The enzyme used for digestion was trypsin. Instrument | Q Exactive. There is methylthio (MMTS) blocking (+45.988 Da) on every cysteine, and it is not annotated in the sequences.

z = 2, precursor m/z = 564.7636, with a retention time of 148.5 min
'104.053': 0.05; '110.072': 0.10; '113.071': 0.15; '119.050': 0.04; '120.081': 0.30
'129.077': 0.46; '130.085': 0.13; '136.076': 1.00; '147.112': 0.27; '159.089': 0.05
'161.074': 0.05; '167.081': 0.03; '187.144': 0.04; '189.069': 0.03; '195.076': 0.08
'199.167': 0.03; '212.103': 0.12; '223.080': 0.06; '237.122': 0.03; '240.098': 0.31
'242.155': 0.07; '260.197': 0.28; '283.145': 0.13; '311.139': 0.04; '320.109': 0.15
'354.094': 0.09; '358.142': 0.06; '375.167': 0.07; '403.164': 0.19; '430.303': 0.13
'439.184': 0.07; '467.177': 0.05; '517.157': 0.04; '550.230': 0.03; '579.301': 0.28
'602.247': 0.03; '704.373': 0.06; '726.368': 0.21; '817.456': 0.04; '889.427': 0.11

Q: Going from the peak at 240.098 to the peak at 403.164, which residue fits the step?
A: The gap comes to 163.066. The residue that fits is tyrosine (Y), residue mass 163.063.

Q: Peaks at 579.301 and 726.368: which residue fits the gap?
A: Gap: 147.067 | Match: phenylalanine (F) | Residue mass: 147.068

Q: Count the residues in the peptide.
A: 9 amino acid residues.

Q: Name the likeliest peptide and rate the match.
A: [Gln->pyro-Glu]-QQYFCGILK (confidence 0.99)

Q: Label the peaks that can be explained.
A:
m/z 120.081: immonium F
m/z 130.085: y1-NH3
m/z 136.076: immonium Y
m/z 147.112: y1
m/z 212.103: a2
m/z 240.098: b2
m/z 260.197: y2
m/z 283.145: internal YF-CO
m/z 311.139: internal YF
m/z 320.109: internal CGI
m/z 354.094: internal FCG
m/z 375.167: a3
m/z 403.164: b3
m/z 430.303: y4
m/z 467.177: internal FCGI
m/z 517.157: internal YFCG
m/z 550.230: b4
m/z 579.301: y5
m/z 726.368: y6
m/z 889.427: y7

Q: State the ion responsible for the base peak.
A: The peak at m/z 136.076 is immonium Y: the immonium ion of tyrosine.